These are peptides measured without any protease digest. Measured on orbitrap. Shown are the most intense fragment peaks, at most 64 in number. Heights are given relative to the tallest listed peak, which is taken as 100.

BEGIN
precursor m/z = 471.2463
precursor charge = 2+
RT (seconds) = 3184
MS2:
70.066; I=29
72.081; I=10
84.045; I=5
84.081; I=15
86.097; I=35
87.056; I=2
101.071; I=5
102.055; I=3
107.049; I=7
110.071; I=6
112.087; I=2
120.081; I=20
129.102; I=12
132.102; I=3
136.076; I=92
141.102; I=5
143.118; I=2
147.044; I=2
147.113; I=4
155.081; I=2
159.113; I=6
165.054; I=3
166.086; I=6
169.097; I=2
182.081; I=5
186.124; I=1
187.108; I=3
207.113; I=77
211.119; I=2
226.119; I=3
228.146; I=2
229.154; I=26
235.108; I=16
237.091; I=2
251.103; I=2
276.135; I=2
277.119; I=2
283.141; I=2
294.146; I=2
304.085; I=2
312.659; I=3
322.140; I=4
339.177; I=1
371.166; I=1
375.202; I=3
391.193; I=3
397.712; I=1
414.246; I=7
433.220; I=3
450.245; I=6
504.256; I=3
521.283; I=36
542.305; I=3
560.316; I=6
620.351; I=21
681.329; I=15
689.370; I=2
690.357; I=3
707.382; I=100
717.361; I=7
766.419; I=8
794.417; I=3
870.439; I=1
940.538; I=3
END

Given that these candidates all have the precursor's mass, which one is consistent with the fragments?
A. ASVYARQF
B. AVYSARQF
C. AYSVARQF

Candidate C. In terms of matched b and y ions, the counts are 5 for A, 5 for B and 9 for C.

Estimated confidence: firm, 99%
Explained peaks:
y(1) 166.086
y(2) 294.146
y(3) 450.245
y(4) 521.283
y(5) 620.351
y(6) 707.382
y(7) 870.439
b(2) 235.108
b(3) 322.140
y(2)-H2O 276.135
y(2)-NH3 277.119
y(3)-NH3 433.220
y(4)-NH3 504.256
y(6)-H2O 689.370
y(6)-NH3 690.357
a(2) 207.113
int(SV-CO) 159.113
int(SV-H2O) 169.097
int(SV) 187.108
int(AR) 228.146
int(YS) 251.103
int(SVAR) 414.246
imm. V 72.081
imm. Q-NH3 84.045
imm. Q 101.071
imm. R-NH3 112.087
imm. F 120.081
imm. Y 136.076